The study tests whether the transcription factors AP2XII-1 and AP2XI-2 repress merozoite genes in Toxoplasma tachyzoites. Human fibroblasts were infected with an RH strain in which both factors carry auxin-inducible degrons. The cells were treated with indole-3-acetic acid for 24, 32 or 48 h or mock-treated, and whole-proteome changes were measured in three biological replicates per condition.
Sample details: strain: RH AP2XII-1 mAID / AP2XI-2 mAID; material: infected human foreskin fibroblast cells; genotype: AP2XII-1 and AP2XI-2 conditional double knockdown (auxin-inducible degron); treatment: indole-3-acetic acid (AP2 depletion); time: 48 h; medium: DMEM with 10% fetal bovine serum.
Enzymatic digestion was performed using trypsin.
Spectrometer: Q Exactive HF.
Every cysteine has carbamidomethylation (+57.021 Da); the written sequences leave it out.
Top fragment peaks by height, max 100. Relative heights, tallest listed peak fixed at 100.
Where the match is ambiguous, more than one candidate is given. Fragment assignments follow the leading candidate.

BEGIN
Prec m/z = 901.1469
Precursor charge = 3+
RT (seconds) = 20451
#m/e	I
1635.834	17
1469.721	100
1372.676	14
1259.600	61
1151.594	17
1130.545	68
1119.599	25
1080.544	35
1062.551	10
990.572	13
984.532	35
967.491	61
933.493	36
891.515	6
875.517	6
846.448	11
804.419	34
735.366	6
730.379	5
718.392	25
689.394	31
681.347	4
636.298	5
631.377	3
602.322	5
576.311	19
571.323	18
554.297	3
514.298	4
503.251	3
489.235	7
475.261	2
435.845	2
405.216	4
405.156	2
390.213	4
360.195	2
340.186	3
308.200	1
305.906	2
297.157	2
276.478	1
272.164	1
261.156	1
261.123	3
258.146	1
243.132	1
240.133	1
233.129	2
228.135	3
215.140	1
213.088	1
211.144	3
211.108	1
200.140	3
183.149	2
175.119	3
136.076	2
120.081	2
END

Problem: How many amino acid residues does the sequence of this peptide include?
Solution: It contains 22 residues.

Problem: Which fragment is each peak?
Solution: 120.081 (immonium F), 136.076 (immonium Y), 175.119 (y1), 183.149 (IP-CO internal), 211.144 (IP internal), 215.140 (EI-CO internal), 233.129 (PY-CO internal), 240.133 (b2-H2O), 243.132 (EI internal), 258.146 (b2), 261.123 (PY internal), 340.186 (EIP internal), 360.195 (PYV internal), 390.213 (y3), 489.235 (PYVE internal), 503.251 (PLEY internal), 576.311 (y5), 602.322 (PYVEI internal), 631.377 (b5), 689.394 (y6), 735.366 (y12^2+), 804.419 (y7), 891.515 (b7), 967.491 (y8), 990.572 (b8), 1119.599 (b9), 1130.545 (y9), 1259.600 (y10), 1372.676 (y11), 1469.721 (y12)

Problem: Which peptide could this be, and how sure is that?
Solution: EKLLFPYVEIPLEYYDLSVTNR
Match confidence: 0.99
Lower-ranked matches: nothing close

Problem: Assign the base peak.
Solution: Ion y12 is the peak at m/z 1469.721: the last 12 residues (PLEYYDLSVTNR), charge 1+.

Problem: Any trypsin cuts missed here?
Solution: 1 altogether: after K2.

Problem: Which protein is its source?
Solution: isocitrate dehydrogenase (NADP(+)) (TGVEG_313140, A0A125YST2, Toxoplasma gondii), residues 200 to 221 (shared; other genes: 1).

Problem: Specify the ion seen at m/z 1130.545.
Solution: m/z 1130.545: y9, the last 9 residues (YYDLSVTNR), charge 1+.